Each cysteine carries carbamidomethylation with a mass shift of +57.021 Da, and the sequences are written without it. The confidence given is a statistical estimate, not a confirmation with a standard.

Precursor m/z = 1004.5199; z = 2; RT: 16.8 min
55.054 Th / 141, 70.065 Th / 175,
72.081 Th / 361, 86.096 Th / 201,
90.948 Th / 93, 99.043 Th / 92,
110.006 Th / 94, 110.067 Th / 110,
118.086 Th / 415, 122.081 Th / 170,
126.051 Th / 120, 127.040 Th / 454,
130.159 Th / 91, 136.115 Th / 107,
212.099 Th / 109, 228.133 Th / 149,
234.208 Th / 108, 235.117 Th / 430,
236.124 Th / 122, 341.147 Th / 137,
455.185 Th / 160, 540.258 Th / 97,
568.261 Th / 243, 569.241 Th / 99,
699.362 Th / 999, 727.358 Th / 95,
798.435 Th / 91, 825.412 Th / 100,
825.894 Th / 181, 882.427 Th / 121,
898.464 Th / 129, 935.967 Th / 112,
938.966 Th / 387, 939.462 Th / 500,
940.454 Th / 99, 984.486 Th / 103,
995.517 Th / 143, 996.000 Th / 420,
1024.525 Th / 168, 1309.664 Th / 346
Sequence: HPINHQGLSPEVPNENLL
Chance of being right: 90%
Modified residues: none
Chemical formula: C88H138N26O28
Monoisotopic mass: 2007.0174 Da
Mass error: +3.9 ppm
Measured neutral mass: 2007.025 Da
Termini: one end was not made by the enzyme
Assigned peaks: 699.362 (y6+), 798.435 (y7+ +V), 1024.525 (y9+ +PE), 235.117 (b2+ +HP), 727.358 (b6+), 984.486 (b9+ +GLS), 1309.664 (b12+ +PEV), 825.412 (b15++ +PNE), 882.427 (b16++ +N), 938.966 (b17++ +L), 995.517 (precursor-H2O++), 996.000 (precursor-NH3++), 228.133 (int IN), 341.147 (int PNE), 455.185 (int PNEN), 70.065 (imm. P), 72.081 (imm. V), 86.096 (imm. L/I), 939.462 (b17++ iso1)

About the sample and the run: Sampled organism(s): Capra hircus. Experimental condition: strain: Murciano-Granadina; material: mature milk whey; time: full lactation; method: reversed-phase LC-MS/MS, positive mode, Q-TOF. Digestion protease: trypsin.